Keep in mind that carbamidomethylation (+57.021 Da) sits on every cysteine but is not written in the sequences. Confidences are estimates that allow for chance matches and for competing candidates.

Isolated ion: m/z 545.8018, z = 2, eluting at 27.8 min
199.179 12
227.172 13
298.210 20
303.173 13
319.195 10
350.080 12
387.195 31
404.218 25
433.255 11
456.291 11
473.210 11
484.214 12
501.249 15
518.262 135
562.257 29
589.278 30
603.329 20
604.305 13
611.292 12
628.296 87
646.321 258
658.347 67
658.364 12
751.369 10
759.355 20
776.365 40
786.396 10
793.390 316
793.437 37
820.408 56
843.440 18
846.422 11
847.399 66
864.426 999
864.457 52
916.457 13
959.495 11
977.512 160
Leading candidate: IIAFQNTQR (confidence 0.99)
Theoretical neutral mass: 1089.5931 Da | Share of listed intensity explained: 79% | Cleavages seen: 7 of 8 | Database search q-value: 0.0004 | Protein: Fibronectin (fn1b, A0A8C9ZX75) | Position in protein: 2054-2062 | Order not fixed by the main ion series: Q8-R9
Fragment matches: a(2) (199.179); b(2) (227.172); b(3) (298.210); y(2) (303.173); y(3)-NH3 (387.195); y(3) (404.218); y(4) (518.262); y(5) (646.321); y(6)-NH3 (776.365); y(6) (793.390); y(7)-H2O (846.422); y(7)-NH3 (847.399); y(7) (864.426); y(8)-H2O (959.495); y(8) (977.512)

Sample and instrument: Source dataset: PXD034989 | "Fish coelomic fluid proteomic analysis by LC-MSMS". The sample was digested using trypsin. The experiment used timsTOF Pro as its mass spectrometer.